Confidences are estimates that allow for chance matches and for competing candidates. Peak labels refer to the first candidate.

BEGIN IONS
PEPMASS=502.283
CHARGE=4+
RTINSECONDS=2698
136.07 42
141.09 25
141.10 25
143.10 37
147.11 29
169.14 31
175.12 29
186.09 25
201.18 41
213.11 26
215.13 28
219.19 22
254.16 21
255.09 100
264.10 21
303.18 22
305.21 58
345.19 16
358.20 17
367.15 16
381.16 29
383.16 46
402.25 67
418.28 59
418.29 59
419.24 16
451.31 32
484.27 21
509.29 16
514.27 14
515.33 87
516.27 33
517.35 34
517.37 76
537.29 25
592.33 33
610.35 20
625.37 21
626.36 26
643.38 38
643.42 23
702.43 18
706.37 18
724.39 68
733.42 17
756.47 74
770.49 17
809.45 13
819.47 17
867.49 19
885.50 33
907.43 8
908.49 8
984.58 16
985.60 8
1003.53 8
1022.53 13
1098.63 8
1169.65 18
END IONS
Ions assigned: {"y1 +R": 175.12, "y2 +Q": 303.18, "y3 +V": 402.25, "y4 +L": 515.33, "y5 +Q": 643.38, "y6 +L": 756.47, "y7 +E": 885.50, "y8 +V": 984.58, "y9 +N": 1098.63, "y10 +A": 1169.65, "b2 +[+304.2054]-FG": 509.29, "b3 +T": 610.35, "b4 +N": 724.39, "b6 +LA": 908.49, "b7 +N": 1022.53, "y5-NH3": 626.36, "y7-H2O": 867.49, "y8-NH3^2+": 484.27, "b3-H2O": 592.33, "b4-H2O": 706.37, "b5-H2O": 819.47, "whole tag": 305.21}
Peptide call: [+304.2054]-FGTNLANVELQLVQR
Confidence in the match: high, 99%
Precursor neutral mass: 2005.103 Da

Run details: Species sampled: Arachis hypogaea. Protease: trypsin. MS instrument: TripleTOF 5600.